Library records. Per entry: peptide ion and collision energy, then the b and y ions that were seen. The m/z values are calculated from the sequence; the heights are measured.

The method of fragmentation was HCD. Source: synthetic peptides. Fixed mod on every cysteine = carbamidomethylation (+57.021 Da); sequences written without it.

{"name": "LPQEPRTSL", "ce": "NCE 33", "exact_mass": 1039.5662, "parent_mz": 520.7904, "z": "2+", "peaks": [[132.1019,1,"y1"],[211.1441,5,"b2"],[287.1714,1,"y5++"],[339.2027,2,"b3"],[415.7220,2,"y7++"],[455.2431,4,"b8++"],[464.2484,100,"y8++"],[468.2453,3,"b4"],[573.3355,48,"y5"],[702.3781,31,"y6"],[830.4366,47,"y7"],[927.4894,18,"y8"]]}

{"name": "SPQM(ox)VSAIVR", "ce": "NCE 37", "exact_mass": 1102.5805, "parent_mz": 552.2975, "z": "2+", "peaks": [[175.1190,36,"y1"],[185.0921,27,"b2"],[274.1874,13,"y2"],[313.1506,14,"b3"],[387.2714,13,"y3"],[458.3085,25,"y4"],[460.1860,14,"b4"],[460.2551,3,"y8++"],[508.7815,24,"y9++"],[545.3406,100,"y5"],[559.2545,2,"b5"],[644.4090,81,"y6"],[791.4444,27,"y7"],[919.5030,16,"y8"]]}

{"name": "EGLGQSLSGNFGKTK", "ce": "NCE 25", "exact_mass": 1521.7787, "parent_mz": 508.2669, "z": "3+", "peaks": [[147.1128,2,"y1"],[187.0713,5,"b2"],[248.1605,2,"y2"],[376.2085,7,"y7++"],[419.7245,25,"y8++"],[433.2769,5,"y4"],[476.2665,18,"y9++"],[519.7825,100,"y10++"],[580.3453,4,"y5"],[583.8118,26,"y11++"],[612.3226,90,"y12++"],[668.8646,13,"y13++"],[697.3754,7,"y14++"],[751.4097,6,"y7"],[838.4418,18,"y8"],[951.5258,2,"y9"],[1038.5579,3,"y10"]]}

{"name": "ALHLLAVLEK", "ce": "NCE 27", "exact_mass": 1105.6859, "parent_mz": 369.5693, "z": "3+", "peaks": [[147.1128,46,"y1"],[185.1284,11,"b2"],[195.1234,9,"y3++"],[244.6576,8,"y4++"],[276.1554,47,"y2"],[322.1874,54,"b3"],[389.2395,100,"y3"],[435.2714,61,"b4"],[461.7896,7,"y8++"],[488.3079,38,"y4"],[518.3317,4,"y9++"],[548.3555,52,"b5"],[559.3450,21,"y5"],[619.3926,64,"b6"],[672.4291,4,"y6"],[718.4610,6,"b7"],[785.5131,5,"y7"]]}

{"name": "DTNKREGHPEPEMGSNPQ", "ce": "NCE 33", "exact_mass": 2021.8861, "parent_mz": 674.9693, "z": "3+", "peaks": [[147.0764,18,"y1"],[244.1292,100,"y2"],[469.7256,4,"b8++"],[518.2520,1,"b9++"],[582.7733,11,"b10++"],[631.2996,1,"b11++"],[695.8209,10,"b12++"],[744.3635,1,"b6"],[761.3412,5,"b13++"],[789.8519,6,"b14++"],[801.3849,2,"b7"],[833.3679,7,"b15++"],[859.3615,2,"y8"],[890.3894,27,"b16++"],[938.4438,12,"b8"],[1164.5392,6,"b10"]]}

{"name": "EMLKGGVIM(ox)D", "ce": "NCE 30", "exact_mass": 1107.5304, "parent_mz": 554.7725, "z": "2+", "peaks": [[134.0448,6,"y1"],[261.0904,14,"b2"],[281.0802,100,"y2"],[374.1744,6,"b3"],[394.1642,21,"y3"],[414.7360,2,"b8++"],[607.2756,4,"y6"],[616.3123,4,"b6"],[715.3807,26,"b7"],[735.3705,14,"y7"],[828.4648,33,"b8"],[848.4546,20,"y8"]]}

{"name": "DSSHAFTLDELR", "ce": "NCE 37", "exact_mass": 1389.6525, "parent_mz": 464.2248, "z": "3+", "peaks": [[175.1190,43,"y1"],[203.0663,4,"b2"],[288.2030,74,"y2"],[417.2456,51,"y3"],[427.1572,27,"b4"],[498.1943,46,"b5"],[532.2725,100,"y4"],[645.2627,17,"b6"],[645.3566,24,"y5"],[746.3104,6,"b7"],[746.4043,5,"y6"],[893.4727,5,"y7"],[964.5098,7,"y8"]]}